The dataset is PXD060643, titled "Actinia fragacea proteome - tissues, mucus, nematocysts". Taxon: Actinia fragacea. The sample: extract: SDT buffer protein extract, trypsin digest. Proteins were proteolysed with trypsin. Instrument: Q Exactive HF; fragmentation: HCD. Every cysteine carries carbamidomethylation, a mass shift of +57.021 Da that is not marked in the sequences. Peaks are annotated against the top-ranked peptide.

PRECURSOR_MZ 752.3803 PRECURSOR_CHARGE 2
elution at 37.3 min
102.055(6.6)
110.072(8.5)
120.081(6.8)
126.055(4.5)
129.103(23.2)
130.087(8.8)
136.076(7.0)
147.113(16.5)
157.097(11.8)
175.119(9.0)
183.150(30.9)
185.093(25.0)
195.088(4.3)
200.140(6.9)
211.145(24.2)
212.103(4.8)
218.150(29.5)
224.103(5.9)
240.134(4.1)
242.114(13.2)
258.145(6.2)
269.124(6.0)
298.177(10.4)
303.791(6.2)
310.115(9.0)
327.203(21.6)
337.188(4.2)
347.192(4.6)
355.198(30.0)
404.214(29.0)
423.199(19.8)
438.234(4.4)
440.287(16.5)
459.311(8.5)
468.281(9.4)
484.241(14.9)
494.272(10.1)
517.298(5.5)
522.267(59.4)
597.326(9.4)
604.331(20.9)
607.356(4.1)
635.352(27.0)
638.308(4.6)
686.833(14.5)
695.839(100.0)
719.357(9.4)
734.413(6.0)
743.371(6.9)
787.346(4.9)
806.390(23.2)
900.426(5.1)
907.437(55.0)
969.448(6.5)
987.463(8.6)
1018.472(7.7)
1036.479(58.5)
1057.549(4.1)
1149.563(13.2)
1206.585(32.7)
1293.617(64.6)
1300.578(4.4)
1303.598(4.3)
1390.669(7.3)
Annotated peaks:
- y1, 147.113
- y2, 218.150
- y3, 347.192
- y4, 404.214
- y5, 517.298
- y6, 604.331
- y7, 719.357
- y8, 806.390
- y9, 907.437
- y10, 1036.479
- y11, 1149.563
- y12, 1206.585
- y13, 1293.617
- y14, 1390.669
- y14 2+, 695.839
- b2, 211.145
- b3, 298.177
- b4, 355.198
- b5, 468.281
- b6, 597.326
- b9, 900.426
- b10, 987.463
- y1-H2O, 129.103
- y1-NH3, 130.087
- y2-H2O, 200.140
- y10-H2O, 1018.472
- y13-H2O 2+, 638.308
- y14-H2O 2+, 686.833
- b4-H2O, 337.188
- b10-H2O, 969.448
- a2, 183.150
- a4, 327.203
- a5, 440.287
- precursor-H2O 2+, 743.371
- PS-CO internal, 157.097
- PS internal, 185.093
- PSG-H2O internal, 224.103
- SGL-H2O internal, 240.134
- PSG internal, 242.114
- SGL internal, 258.145
- PSGLE internal, 484.241
- imm E, 102.055
First choice: LPSGLETSDSIGEAK
Confidence: 99%
Mass error: -0.2 ppm | Neutral mass: 1502.746 Da | Stretches of unproven order: none